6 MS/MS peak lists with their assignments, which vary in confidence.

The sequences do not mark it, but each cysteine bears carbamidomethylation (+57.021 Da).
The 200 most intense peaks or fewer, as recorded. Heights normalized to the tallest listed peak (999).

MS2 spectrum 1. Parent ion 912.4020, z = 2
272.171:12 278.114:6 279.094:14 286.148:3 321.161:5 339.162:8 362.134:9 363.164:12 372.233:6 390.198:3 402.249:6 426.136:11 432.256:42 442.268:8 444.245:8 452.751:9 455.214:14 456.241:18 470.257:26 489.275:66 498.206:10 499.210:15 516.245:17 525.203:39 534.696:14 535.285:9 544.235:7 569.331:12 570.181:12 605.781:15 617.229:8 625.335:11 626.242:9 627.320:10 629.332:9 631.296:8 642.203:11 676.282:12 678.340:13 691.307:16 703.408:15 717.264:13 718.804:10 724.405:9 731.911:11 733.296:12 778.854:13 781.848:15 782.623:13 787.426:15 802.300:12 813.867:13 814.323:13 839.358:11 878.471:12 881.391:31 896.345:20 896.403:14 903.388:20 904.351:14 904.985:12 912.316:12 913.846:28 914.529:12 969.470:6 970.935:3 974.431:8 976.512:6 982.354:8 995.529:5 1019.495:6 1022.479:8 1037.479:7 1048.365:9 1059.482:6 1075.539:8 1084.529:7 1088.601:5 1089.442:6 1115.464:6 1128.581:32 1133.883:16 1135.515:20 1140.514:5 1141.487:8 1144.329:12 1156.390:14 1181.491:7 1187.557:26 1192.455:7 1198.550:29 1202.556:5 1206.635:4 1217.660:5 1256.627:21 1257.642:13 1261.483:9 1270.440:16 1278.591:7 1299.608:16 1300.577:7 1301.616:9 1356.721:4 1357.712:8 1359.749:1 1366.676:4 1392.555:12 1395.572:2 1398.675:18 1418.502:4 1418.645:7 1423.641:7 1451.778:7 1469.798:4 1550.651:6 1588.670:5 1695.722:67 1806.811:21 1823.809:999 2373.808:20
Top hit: YDM(ox)VTDCGYTISQVR
Estimated confidence: 0.90
Calculated mass: 1822.7866 Da
Backbone bonds with an ion: 7 of 14
Order taken from the database: Y1-D2, D6-Y9, T10-I11, Q13-R15
Peaks accounted for:
279.094 → b2
362.134 → b3-CH4SO
402.249 → y3
426.136 → b3
489.275 → y4
525.203 → b4
626.242 → b5
703.408 → y6
903.388 → parent-H2O++
1198.550 → y10
1299.608 → y11
1398.675 → y12

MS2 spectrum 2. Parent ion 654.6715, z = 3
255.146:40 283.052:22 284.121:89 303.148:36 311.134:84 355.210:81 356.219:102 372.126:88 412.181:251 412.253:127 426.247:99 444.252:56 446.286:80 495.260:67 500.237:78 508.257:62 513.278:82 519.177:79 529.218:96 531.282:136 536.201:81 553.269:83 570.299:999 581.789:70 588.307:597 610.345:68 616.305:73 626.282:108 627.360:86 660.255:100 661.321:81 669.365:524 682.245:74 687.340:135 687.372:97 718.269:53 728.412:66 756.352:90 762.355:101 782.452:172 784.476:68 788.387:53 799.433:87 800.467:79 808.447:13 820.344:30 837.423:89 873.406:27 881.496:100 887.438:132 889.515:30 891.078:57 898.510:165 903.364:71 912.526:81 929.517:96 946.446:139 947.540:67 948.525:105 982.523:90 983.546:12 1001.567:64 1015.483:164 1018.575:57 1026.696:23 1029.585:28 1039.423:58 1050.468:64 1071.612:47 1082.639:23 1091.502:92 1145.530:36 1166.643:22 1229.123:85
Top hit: LLEMEEQAAFLVGSATPR
Estimated confidence: 0.99
Calculated mass: 1960.9928 Da
Backbone bonds with an ion: 10 of 17
Order taken from the database: L1-E3, M4-E5, E6-Q7, A15-R18
Peaks accounted for:
255.146 → y2-NH3
355.210 → y3-H2O
356.219 → b3
426.247 → y4-H2O
444.252 → y4
513.278 → y5-H2O
519.177 → internal EMEE
531.282 → y5
570.299 → y6-H2O
588.307 → y6
616.305 → b5
669.365 → y7-H2O
687.372 → y7
782.452 → y8-H2O
800.467 → y8
873.406 → b7
929.517 → y9-H2O
947.540 → y9
1015.483 → b9
1018.575 → y10
1071.612 → y11-H2O
1145.530 → b10-NH3

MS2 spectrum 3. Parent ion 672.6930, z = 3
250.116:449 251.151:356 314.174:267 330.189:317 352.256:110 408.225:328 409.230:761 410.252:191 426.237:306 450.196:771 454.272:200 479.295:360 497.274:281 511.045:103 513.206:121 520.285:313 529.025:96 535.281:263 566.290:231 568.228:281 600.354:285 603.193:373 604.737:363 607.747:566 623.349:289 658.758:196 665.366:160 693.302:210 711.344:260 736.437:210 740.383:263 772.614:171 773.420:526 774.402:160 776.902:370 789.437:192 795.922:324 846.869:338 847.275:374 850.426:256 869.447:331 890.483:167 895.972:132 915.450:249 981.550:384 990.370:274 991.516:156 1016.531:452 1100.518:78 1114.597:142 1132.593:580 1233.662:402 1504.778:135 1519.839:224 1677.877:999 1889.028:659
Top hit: GAPISAYQIVVEELHPHR
Estimated confidence: 0.90
Calculated mass: 2015.0589 Da
Backbone bonds with an ion: 7 of 17
Order taken from the database: G1-P3, Y7-V10, V11-E13, L14-H15, P16-R18
Peaks accounted for:
330.189 → y5++
408.225 → b5-H2O
409.230 → y3
426.237 → b5
450.196 → internal SAYQ
497.274 → b6
795.922 → y13++
895.972 → y15++
1016.531 → y8
1677.877 → y14

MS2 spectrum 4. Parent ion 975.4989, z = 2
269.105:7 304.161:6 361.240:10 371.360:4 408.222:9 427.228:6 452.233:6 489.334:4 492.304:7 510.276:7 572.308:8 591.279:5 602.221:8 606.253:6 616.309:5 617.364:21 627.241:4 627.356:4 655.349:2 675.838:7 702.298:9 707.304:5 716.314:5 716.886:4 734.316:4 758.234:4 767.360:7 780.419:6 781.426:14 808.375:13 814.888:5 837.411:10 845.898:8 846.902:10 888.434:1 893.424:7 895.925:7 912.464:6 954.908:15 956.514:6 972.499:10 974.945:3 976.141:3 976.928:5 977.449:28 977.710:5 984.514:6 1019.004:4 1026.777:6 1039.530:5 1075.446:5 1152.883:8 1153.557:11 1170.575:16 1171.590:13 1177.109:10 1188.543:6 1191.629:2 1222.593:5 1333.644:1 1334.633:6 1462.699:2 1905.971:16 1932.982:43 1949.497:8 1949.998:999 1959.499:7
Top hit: RVEAAQETVADYQQTIK
Estimated confidence: 0.60
Other possibilities: something else [0.40]
Peaks accounted for:
361.240 → y3
510.276 → b5-NH3
617.364 → y5
627.356 → a6
655.349 → b6
767.360 → b7-NH3
780.419 → y6
845.898 → b15++
888.434 → y16-H2O++
893.424 → b16-H2O++
956.514 → a9
984.514 → b9
1153.557 → b11-NH3
1170.575 → b11
1333.644 → b12
1949.998 → parent

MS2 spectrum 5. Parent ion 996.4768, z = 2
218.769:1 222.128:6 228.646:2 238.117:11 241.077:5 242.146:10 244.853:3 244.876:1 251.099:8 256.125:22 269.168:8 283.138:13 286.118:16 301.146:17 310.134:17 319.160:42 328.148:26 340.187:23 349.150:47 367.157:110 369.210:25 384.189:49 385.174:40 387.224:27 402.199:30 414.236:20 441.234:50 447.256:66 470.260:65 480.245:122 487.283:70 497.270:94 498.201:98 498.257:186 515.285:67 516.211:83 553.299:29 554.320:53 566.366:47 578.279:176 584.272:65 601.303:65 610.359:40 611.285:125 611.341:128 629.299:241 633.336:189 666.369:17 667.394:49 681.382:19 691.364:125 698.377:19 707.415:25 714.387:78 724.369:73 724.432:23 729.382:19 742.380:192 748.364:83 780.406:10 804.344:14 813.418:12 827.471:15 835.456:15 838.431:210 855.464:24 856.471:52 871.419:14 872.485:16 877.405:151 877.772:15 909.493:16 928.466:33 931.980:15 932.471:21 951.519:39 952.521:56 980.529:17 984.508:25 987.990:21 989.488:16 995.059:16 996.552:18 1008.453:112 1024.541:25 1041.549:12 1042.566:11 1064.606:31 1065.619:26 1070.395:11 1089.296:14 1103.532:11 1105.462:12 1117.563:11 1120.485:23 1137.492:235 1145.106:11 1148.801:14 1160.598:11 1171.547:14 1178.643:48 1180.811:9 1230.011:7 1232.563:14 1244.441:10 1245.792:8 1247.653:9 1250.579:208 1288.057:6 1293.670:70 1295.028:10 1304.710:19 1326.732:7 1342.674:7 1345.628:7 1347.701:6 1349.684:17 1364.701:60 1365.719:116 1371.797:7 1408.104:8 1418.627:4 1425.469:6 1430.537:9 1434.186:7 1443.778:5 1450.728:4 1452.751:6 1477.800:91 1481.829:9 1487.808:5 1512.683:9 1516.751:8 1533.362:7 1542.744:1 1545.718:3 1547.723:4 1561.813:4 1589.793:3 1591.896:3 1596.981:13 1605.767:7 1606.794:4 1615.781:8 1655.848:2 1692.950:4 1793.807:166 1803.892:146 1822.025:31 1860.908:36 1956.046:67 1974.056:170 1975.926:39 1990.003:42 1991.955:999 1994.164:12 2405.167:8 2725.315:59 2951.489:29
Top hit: MGPTELLIEMEDWKGDK
Estimated confidence: 0.99
Calculated mass: 1990.9380 Da
Backbone bonds with an ion: 14 of 16
Order taken from the database: G15-K17
Peaks accounted for:
286.118 → b3
301.146 → y3-H2O
319.160 → y3
328.148 → internal PTE
385.174 → internal GPTE
441.234 → internal PTEL
447.256 → y4
498.201 → b5-H2O
516.211 → b5
554.320 → internal PTELL
601.303 → a6
611.285 → b6-H2O
629.299 → b6
633.336 → y5
714.387 → a7
724.369 → b7-H2O
742.380 → b7
748.364 → y6
827.471 → a8
855.464 → b8
877.405 → y7
984.508 → b9
1008.453 → y8
1137.492 → y9
1232.563 → y10-H2O
1250.579 → y10
1545.718 → b13
1605.767 → y13
1803.892 → y15
1860.908 → y16
1991.955 → parent

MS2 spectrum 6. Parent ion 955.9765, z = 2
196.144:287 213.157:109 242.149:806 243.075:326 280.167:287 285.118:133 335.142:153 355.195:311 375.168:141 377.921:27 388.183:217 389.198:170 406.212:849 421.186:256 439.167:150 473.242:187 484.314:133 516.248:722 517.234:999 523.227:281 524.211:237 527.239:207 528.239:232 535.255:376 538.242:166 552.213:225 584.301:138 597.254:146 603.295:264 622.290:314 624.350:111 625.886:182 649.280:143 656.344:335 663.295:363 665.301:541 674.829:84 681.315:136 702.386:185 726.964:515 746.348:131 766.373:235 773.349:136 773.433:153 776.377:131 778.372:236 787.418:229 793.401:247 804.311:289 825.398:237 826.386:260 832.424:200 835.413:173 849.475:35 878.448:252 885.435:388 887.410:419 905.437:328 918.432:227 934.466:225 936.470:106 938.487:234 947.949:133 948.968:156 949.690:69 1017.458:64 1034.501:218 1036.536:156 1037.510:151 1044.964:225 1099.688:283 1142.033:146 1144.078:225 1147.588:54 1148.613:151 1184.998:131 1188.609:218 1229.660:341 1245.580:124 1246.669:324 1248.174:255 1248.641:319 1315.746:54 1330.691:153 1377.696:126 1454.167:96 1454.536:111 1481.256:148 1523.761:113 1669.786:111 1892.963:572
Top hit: QLYEMVLTYNFHQPK
Estimated confidence: 0.90
Calculated mass: 1909.9397 Da
Backbone bonds with an ion: 6 of 14
Order taken from the database: Q1-L2, Y3-E4, T8-N10, F11-K15
Peaks accounted for:
242.149 → b2
355.195 → y3-NH3
388.183 → b3-NH3
473.242 → internal EMVL
516.248 → b4-H2O
517.234 → b4-NH3
527.239 → internal NFHQ
656.344 → y5
665.301 → b5
746.348 → b6-H2O
825.398 → b13-H2O++
826.386 → y13-H2O++
835.413 → y13++
1017.458 → y8-NH3
1034.501 → y8
1147.588 → y9
1246.669 → y10
1377.696 → y11
1669.786 → y13

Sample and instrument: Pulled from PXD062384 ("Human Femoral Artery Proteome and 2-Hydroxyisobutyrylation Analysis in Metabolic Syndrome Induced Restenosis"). The sample material stems from Homo sapiens. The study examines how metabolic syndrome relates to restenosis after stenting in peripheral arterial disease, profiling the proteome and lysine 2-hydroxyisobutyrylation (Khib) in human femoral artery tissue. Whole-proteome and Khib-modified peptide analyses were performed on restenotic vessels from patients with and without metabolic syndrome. The digesting enzyme was trypsin. Instrument used: timsTOF Pro. Where isotope peaks gave a fragment's charge, it was converted to its singly charged m/z.